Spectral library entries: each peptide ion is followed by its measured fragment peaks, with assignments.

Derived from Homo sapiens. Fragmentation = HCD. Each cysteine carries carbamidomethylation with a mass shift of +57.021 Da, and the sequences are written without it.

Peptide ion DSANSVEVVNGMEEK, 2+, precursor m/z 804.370
143.1181 5.5
171.1130 5.2
175.0719 4.2 = a(2)
185.0564 17.4 = b(2)-H2O
186.0879 5.4 = int(AN)
202.0832 13.1 = int(NS)
203.0670 12.3 = b(2)
216.0983 6.0
256.0940 28.3 = b(3)-H2O
258.1451 7.2 = y(2)-H2O
273.1204 5.1 = int(SAN)
274.1039 4.2 = b(3)
276.1559 6.5 = y(2)
294.9503 4.2
342.1405 5.5
358.1652 4.1
387.1887 6.7 = y(3)-H2O
388.1467 13.7 = b(4)
405.1970 5.3 = y(3)
424.1835 12.0
440.1423 4.4
442.1940 4.2
442.2762 4.6
457.1689 14.2 = b(5)-H2O
458.1522 4.4 = b(5)-NH3
475.1781 21.4 = b(5)
496.9893 4.0
511.2186 12.4
528.2402 5.0
529.2310 13.4
539.2158 5.7
542.2356 20.4
556.2353 5.9 = b(6)-H2O
557.2319 7.2
593.2656 24.1 = y(5)
641.3044 22.3
686.2682 7.3 = b(7)-NH3
703.2912 4.5 = b(7)
707.3056 46.2 = y(6)
710.9162 4.1
738.4268 16.2
738.9286 23.0
784.3447 4.1 = b(8)-H2O
785.3396 5.4 = b(8)-NH3
802.3641 4.2 = b(8)
806.3718 52.1 = y(7)
854.4782 18.2
905.4404 45.2 = y(8)
918.5000 5.7
919.0020 17.8
969.0206 18.2
1012.5413 16.2
1016.4704 14.8 = y(9)-H2O
1017.4742 15.3 = y(9)-H2O+i
1034.4871 100.0 = y(9)
1063.0720 6.0
1120.5927 5.6
1133.5491 30.9 = y(10)
1137.6378 4.7
1220.5885 25.6 = y(11)
1222.5575 4.1
1334.6173 5.4 = y(12)
1335.6329 5.9
1549.4711 4.3
How sure: very strong

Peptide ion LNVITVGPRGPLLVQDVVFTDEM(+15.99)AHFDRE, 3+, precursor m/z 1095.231
101.0715 10.2 = imm(Q)
110.0716 9.1 = imm(H)
120.0810 54.0 = imm(F)
129.1025 31.9
130.0863 9.4
136.0761 10.1
147.1129 29.5
228.1346 82.8 = b(2)
242.1506 22.4
258.1095 9.3
262.1188 10.9
304.1622 22.9 = y(2)
327.2030 86.4 = b(3)
343.1633 30.1 = int(VQD)
371.1931 23.4
440.2856 17.0 = b(4)
506.2584 30.7
566.2565 23.4 = y(4)
622.3937 9.3 = b(6)-H2O
633.7565 9.9 = y(10)(2+)
664.3329 42.3
703.3152 29.3 = y(5)
707.2885 20.1 = y(11)(2+)
774.3549 18.7 = y(6)
776.4670 8.8 = b(8)-H2O
836.9869 49.7 = b(16)(2+)
857.4277 8.7
865.9623 100.0
872.4561 9.9
872.7803 23.7
873.1284 20.5
873.4507 19.6
886.5266 9.6 = b(17)(2+)
920.4409 9.5
921.4206 9.7
931.0108 9.6
1005.4979 27.5
1033.5656 19.9
1073.9026 21.5 = precursor-CH4SO(3+)
1074.2426 46.6 = precursor-CH4SO(3+)+i
1075.2173 18.5
1089.2139 16.6
1165.4595 17.5 = y(9)
1193.5468 10.2
1202.5031 8.6 = y(10)-CH4SO
1233.6704 18.0
1266.5138 29.6 = y(10)
1291.1272 17.3
1292.6128 27.2
1309.1602 9.1
1323.1416 16.6
1330.8088 16.7 = b(13)
1331.8243 16.9
1350.5710 17.8
1360.7048 19.6
1390.6897 9.5
1413.5721 46.7 = y(11)
1422.6948 17.4 = y(25)(2+)
1429.8896 38.7 = b(14)
1448.6772 23.0
1449.6404 9.2
1506.7383 17.2
1512.6630 33.0
1723.8080 9.1
How sure: very strong

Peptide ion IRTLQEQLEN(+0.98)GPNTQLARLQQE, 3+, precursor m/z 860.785
101.0714 7.3 = imm(Q)
102.0553 6.0 = imm(E)
110.0717 17.4
120.0811 6.7
129.1026 8.8
130.0863 5.6
136.0757 12.1
147.1129 9.3
148.0607 4.9 = y(1)
159.0921 5.6
197.1284 5.7
212.1032 8.9
215.1395 5.0
240.0987 4.7
258.1087 18.5 = y(2)-H2O
259.0920 11.9 = y(2)-NH3
276.1199 10.9 = y(2)
491.7858 5.0 = b(8)(2+)
502.7262 5.3
612.3824 10.8 = b(5)
640.3442 5.2 = y(11)-H2O(2+)
640.8364 6.0 = y(11)-NH3(2+)
641.3344 6.7 = y(11)-NH3(2+)+i
649.3469 8.8 = y(11)(2+)
649.8448 9.4 = y(11)(2+)+i
673.3635 12.7 = y(5)
727.3718 4.8 = y(6)-NH3
741.4260 8.6 = b(6)
744.4050 21.4 = y(6)
786.3906 5.8
786.5958 8.7
786.7963 9.1
786.9933 6.5
808.6102 5.7
808.7919 5.6
809.0099 5.2
812.0115 46.9
812.2120 88.2
812.4120 100.0
812.6116 70.7
812.8102 43.1
844.4161 5.2
847.8232 8.5
848.0292 12.0
848.2213 11.6
848.4183 9.1
848.6169 4.7
854.8933 7.6
855.4119 6.7
857.2156 5.5
857.4939 16.7 = y(7)
858.4846 7.4
869.4912 16.1 = b(7)
875.4029 5.8
982.5750 10.5 = b(8)
985.5541 9.8 = y(8)
1032.5464 6.2 = b(18)(2+)
1086.5879 7.7 = y(9)
1111.6117 18.1 = b(9)
1153.1183 10.1 = b(20)(2+)
1153.6244 17.2 = b(20)(2+)+i
1226.6505 14.8 = b(10)
1283.6632 17.9 = b(11)
1297.6747 4.8 = y(11)
How sure: very strong

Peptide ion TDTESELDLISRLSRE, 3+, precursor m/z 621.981
101.0714 10.3
102.0554 12.1 = imm(E)
110.0716 13.5
120.0810 31.2
129.0660 11.7
129.1023 8.2
130.0863 6.2
136.0758 61.1
145.0972 7.8
147.1129 11.6
171.0765 25.5
189.0871 33.0 = a(2)
199.0714 6.4 = b(2)-H2O
199.1081 7.5
201.1233 11.5 = int(IS)
203.1030 12.1 = int(TE-CO)
211.1080 6.3
213.0870 16.0 = int(TE-H2O)
217.0819 58.3 = b(2)
227.1023 10.6
228.1343 18.7
229.1184 7.7 = int(LD)
231.0977 12.0 = int(TE)
237.6448 8.7
245.0760 6.6
267.1164 13.0
292.1403 10.8
295.1112 10.1
300.1189 12.4 = b(3)-H2O
305.1818 8.4
315.6713 6.1
318.1292 10.7 = b(3)
357.1762 7.9
360.1563 7.6
415.7346 18.4
434.2615 11.1
487.2933 32.6 = y(8)(2+)
498.2356 8.0
502.2787 9.7
543.9547 9.7
544.8068 13.1 = y(9)(2+)
582.2952 6.8
589.3563 13.4
590.2111 9.4
601.3497 25.3 = y(10)(2+)
604.3694 11.9
615.9797 8.4 = precursor-H2O(3+)
630.3359 16.9
644.8661 7.2
665.8713 21.0 = y(11)(2+)
702.4428 21.4
709.3863 100.0 = y(12)(2+)
730.3842 6.2 = y(6)-NH3
733.4079 7.1
735.3358 6.5
764.9053 9.3 = y(13)-H2O(2+)
766.4097 9.0
773.9075 40.5 = y(13)(2+)
824.4311 77.8 = y(14)(2+)
830.4614 30.9
881.9454 15.3 = y(15)(2+)
888.5193 17.2
1017.5616 18.0
1131.6057 11.5
How sure: very strong

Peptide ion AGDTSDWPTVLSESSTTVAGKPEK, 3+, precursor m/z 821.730
129.0665 9.7 = b(2)
129.1027 8.9 = y(1)-H2O
147.1133 6.0 = y(1)
159.0925 13.9 = imm(W)
171.1133 10.2 = int(VA)
173.1288 6.1 = int(TV-CO)
181.0975 6.4 = int(PT-H2O)
189.0876 9.0 = int(TS)
199.1083 10.9 = int(PT)
201.1241 5.9 = int(TV)
202.0835 8.4
217.0827 13.2 = int(DT)
244.0933 21.0 = b(3)
274.1039 6.5 = int(GDT)
280.1669 11.0 = int(PTV-H2O)
286.1031 7.0 = int(DTS-H2O)
298.1765 11.0 = int(PTV)
304.1144 7.7 = int(DTS)
315.1683 6.9
327.1306 6.1 = b(4)-H2O
345.1416 19.4 = b(4)
373.2095 42.2 = y(3)
411.2637 7.9 = int(PTVL)
414.1621 8.9 = b(5)-H2O
511.1786 7.9
529.1892 11.0 = b(6)-H2O
547.2010 16.4 = b(6)
551.3339 9.1
558.3260 17.0 = y(5)
592.3109 7.2
628.4220 7.8
629.3611 24.2 = y(6)
647.3307 12.3
660.8394 6.7 = y(13)(2+)
705.2857 6.3 = a(7)
715.2676 7.1 = b(7)-H2O
717.3723 7.3 = y(14)(2+)
717.8828 7.1
728.4345 12.2 = y(7)
733.2773 14.8 = b(7)
743.4437 12.3
817.4341 6.0 = y(16)(2+)
829.4795 11.1 = y(8)
856.9647 8.3 = y(17)-H2O(2+)
860.3951 15.4
865.9650 100.0 = y(17)(2+)
930.5331 8.4 = y(9)
950.4961 7.1 = y(18)-NH3(2+)
959.0038 34.8 = y(18)(2+)
987.4842 9.9
989.4440 19.4
1014.5985 26.8
1016.5064 14.3 = y(19)(2+)
1017.5491 19.5 = y(10)
1060.0415 18.3 = y(20)(2+)
1102.5482 8.6
1103.5372 5.8
1104.5912 18.0 = y(11)
1183.6090 41.8
1233.6299 10.3 = y(12)
1291.6000 6.4
1303.6204 9.1 = y(13)-NH3
1320.6639 29.1 = y(13)
1433.7603 21.9 = y(14)
How sure: strong